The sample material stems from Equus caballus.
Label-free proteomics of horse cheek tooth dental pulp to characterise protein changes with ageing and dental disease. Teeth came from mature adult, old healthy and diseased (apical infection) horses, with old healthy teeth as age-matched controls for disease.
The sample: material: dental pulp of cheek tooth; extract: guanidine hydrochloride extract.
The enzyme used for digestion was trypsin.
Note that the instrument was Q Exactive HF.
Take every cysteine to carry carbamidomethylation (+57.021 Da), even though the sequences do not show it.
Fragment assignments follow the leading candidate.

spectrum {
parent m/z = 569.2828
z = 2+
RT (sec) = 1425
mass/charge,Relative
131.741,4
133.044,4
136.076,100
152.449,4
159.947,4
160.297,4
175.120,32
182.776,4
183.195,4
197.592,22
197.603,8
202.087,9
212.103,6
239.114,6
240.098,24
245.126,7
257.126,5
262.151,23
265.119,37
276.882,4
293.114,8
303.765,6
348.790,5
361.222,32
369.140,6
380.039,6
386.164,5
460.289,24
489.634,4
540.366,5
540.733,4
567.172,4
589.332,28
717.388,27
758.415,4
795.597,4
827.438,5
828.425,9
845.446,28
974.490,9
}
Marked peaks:
| m/z | ion |
|---|---|
| 175.120 | y1 |
| 262.151 | y2 |
| 361.222 | y3 |
| 460.289 | y4 |
| 589.332 | y5 |
| 717.388 | y6 |
| 845.446 | y7 |
| 974.490 | y8 |
| 293.114 | b2 |
| 245.126 | y2-NH3 |
| 827.438 | y7-H2O |
| 828.425 | y7-NH3 |
| 265.119 | a2 |
| 257.126 | internal-QQ |
| 386.164 | internal-EQQ |
| 136.076 | immonium Y |
Proposed peptide: YEQQEVVSR
Confidence: almost certain
Other candidates: none found
Molecular formula: C48H76N14O18
Precursor error: +4.3 ppm
Cleavages seen: 8 of 8
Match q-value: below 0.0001
From protein: Drebrin-like protein (DBNL, A0A5F5PJ10)
Location: 374-382
Observed mass: 1136.551 Da
Residues the ladder does not order: none